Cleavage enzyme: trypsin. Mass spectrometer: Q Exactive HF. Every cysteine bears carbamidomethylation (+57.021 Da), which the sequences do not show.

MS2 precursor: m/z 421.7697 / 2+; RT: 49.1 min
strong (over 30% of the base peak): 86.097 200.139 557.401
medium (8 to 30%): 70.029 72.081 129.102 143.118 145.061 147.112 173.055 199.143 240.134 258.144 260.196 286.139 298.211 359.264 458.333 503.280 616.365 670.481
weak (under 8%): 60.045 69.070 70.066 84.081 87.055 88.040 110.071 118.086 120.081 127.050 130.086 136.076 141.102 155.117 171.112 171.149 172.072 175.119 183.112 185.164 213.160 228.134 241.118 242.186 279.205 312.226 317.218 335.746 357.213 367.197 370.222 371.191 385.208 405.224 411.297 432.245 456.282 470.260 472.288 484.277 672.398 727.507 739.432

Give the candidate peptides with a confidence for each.
N[Deamidated]GIVVVIK
Certainty: secure, 99%
Other contenders: none

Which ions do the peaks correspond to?
m/z 86.097: immonium L/I
m/z 557.401: y5+
m/z 458.333: y4+
m/z 72.081: immonium V
m/z 147.112: y1+
m/z 260.196: y2+
m/z 298.211: int VVV
m/z 359.264: y3+
m/z 286.139: b3+
m/z 258.144: a3+
m/z 173.055: b2+
m/z 199.143: int VV
m/z 143.118: int GI-CO
m/z 145.061: a2+
m/z 670.481: y6+
m/z 129.102: y1-H2O+
m/z 185.164: int IV-CO
m/z 88.040: a1+
m/z 727.507: y7+
m/z 130.086: y1-NH3+
m/z 213.160: int IV
m/z 171.112: int GI
m/z 411.297: int IVVV
m/z 385.208: b4+
m/z 312.226: int IVV
m/z 84.081: immonium K-NH3
m/z 357.213: a4+
m/z 171.149: int VV-CO
m/z 484.277: b5+
m/z 242.186: y2-H2O+
m/z 367.197: b4-H2O+
m/z 279.205: y5++
m/z 335.746: y6++
m/z 456.282: a5+

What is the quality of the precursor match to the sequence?
Taking 421.7709 as the calculated m/z, the error equals -2.9 ppm.